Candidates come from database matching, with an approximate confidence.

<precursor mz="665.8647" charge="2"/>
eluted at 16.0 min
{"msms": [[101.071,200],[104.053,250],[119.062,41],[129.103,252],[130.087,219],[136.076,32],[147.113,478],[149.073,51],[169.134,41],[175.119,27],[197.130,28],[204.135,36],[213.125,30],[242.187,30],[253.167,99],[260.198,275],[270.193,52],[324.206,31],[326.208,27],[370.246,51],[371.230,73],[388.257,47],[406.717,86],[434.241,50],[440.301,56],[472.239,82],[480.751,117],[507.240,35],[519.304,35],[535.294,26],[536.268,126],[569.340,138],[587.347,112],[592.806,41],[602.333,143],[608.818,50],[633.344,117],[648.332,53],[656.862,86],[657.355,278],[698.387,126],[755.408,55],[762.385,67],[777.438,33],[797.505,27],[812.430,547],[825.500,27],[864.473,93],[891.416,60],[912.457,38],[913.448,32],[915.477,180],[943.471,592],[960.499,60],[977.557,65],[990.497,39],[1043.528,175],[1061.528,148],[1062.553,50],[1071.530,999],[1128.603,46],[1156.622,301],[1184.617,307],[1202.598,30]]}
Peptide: IRAVEEGGMQIK
Certainty: very high
Mods: none | Theoretical neutral mass: 1329.7075 Da | Error: +5.5 ppm | Share of listed intensity explained: 82% | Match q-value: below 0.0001 | Protein: Uncharacterized protein (SAMN02745219_02948, A0A1M6KQQ0) | Residues whose order the peaks leave open: I1-R2
Peak annotations: 1071.530 is b10, 943.471 is b9, 812.430 is b8, 147.113 is y1, 1184.617 is b11, 1156.622 is a11, 657.355 is parent-17^2, 260.198 is y2, 129.103 is y1-18, 104.053 is immonium M, 130.087 is y1-17, 101.071 is immonium Q, 915.477 is a9, 1043.528 is y10-18, 1061.528 is y10, 569.340 is b5, 698.387 is b6, 536.268 is b10^2, 633.344 is y6, 253.167 is b2-17, 406.717 is b8^2, 656.862 is parent-18^2, 472.239 is b9^2, 371.230 is y3-17, 762.385 is y7, 440.301 is b4, 755.408 is b7, 270.193 is b2, 370.246 is y3-18, 388.257 is y3, 592.806 is b11^2, 990.497 is y9, 324.206 is b3-17, 242.187 is y2-18

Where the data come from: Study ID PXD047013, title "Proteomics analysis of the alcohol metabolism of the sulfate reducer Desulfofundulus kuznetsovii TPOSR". The material is from Desulfofundulus sp. TPOSR. Sample conditions: strain: TPOSR (DSM 110707); genome: GCF_011393055.1; material: cells; treatment: lactate (20 mM) as electron donor; time: mid-exponential phase. The proteins had been digested by trypsin. Acquired on Orbitrap Exploris 480 with HCD.